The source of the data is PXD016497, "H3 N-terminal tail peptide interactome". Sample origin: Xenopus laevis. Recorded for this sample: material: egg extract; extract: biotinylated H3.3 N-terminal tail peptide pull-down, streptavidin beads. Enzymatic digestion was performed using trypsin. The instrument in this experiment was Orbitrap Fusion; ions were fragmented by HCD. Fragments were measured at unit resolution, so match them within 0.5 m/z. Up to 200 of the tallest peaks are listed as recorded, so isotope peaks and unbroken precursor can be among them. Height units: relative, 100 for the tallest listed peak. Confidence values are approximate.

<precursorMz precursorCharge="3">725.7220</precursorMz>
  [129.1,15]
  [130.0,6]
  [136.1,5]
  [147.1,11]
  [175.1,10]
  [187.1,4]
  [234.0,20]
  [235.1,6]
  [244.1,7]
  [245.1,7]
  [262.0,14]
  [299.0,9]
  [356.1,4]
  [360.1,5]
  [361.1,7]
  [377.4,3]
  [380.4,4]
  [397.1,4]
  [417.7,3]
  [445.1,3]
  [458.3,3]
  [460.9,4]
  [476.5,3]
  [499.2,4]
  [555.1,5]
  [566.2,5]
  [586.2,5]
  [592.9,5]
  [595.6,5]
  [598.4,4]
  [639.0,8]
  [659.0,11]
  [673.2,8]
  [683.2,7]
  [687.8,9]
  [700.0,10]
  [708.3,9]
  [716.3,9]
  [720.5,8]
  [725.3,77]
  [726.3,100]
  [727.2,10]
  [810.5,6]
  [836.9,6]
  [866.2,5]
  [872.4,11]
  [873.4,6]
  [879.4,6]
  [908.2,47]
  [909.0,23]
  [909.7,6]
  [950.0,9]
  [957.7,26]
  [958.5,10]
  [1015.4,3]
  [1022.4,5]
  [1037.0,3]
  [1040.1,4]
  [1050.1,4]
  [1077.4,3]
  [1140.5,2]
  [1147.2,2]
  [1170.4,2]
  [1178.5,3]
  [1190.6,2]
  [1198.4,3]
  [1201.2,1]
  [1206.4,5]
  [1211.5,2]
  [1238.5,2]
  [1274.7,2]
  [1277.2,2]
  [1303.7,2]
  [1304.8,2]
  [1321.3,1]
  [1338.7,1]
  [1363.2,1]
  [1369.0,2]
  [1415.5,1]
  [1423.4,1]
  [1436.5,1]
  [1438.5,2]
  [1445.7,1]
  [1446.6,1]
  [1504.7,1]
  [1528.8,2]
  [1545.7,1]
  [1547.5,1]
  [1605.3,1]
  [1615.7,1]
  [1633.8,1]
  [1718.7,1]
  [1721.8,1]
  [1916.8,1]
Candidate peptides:
- NFVAAQEALRQHHSLLGQR, almost certain
Modified residues: none
Chemical formula: C94H151N33O27
Theoretical neutral mass: 2174.1457 Da
Precursor error: -0.7 ppm
Matched intensity: 31%
Order not shown by the fragments: Q6-E7, A8-H12, G17-Q18
Peak labels:
* 175.1 = y(1)
* 234.0 = a(2)
* 244.1 = b(2)-18
* 245.1 = b(2)-17
* 262.0 = b(2)
* 360.1 = y(3)
* 361.1 = b(3)
* 586.2 = y(5)
* 639.0 = y(17)^3
* 673.2 = y(6)
* 683.2 = b(12)^2
* 687.8 = y(18)^3
* 708.3 = y(12)^2
* 810.5 = y(7)
* 836.9 = y(14)^2
* 872.4 = y(15)^2
* 908.2 = y(16)^2 or b(16)^2
* 957.7 = y(17)^2
* 1211.5 = b(11)-17
* 1415.5 = y(12)